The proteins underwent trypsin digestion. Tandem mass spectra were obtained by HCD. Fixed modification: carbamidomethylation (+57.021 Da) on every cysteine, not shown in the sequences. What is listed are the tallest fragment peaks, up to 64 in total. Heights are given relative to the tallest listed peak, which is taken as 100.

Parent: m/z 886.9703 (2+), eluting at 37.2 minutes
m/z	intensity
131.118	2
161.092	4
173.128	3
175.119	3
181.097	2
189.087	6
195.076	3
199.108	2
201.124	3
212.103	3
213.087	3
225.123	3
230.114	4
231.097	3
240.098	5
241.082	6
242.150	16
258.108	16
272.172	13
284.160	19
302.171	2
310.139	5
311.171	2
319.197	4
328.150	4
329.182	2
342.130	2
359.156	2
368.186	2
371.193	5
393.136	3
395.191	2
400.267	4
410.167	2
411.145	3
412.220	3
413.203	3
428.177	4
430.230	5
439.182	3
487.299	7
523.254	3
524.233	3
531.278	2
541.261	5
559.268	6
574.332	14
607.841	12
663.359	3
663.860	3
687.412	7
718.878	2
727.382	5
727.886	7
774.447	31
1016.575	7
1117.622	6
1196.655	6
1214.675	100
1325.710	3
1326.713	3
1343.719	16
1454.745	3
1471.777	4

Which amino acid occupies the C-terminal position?
That is arginine (R).

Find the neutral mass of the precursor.
Evaluating 2 × (m/z − 1.00728) gives 1771.926 Da.

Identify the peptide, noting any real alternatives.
{"TSIQEPTEISLSSKPR": "99%"}

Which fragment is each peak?
161.092,a2
173.128,int SI-CO
175.119,y1
181.097,int PT-H2O
189.087,b2
199.108,int PT
201.124,int SI
213.087,int TE-H2O
230.114,int QE-CO
231.097,int TE
240.098,int QE-H2O
242.150,int IQ
258.108,int QE
272.172,y2
284.160,b3-H2O
302.171,b3
310.139,int EPT-H2O
311.171,int SIQ-H2O
328.150,int EPT
329.182,int SIQ
371.193,int IQE
400.267,y3
412.220,b4-H2O
413.203,b4-NH3
430.230,b4
487.299,y4
531.278,a5
541.261,b5-H2O
559.268,b5
574.332,y5
607.841,y11²⁺
663.359,y12-H2O²⁺
663.860,y12-H2O²⁺+i
687.412,y6
727.382,y13-H2O²⁺
727.886,y13-NH3²⁺
774.447,y7
1016.575,y9
1117.622,y10
1196.655,y11-H2O
1214.675,y11
1325.710,y12-H2O
1326.713,y12-H2O+i
1343.719,y12
1454.745,y13-NH3
1471.777,y13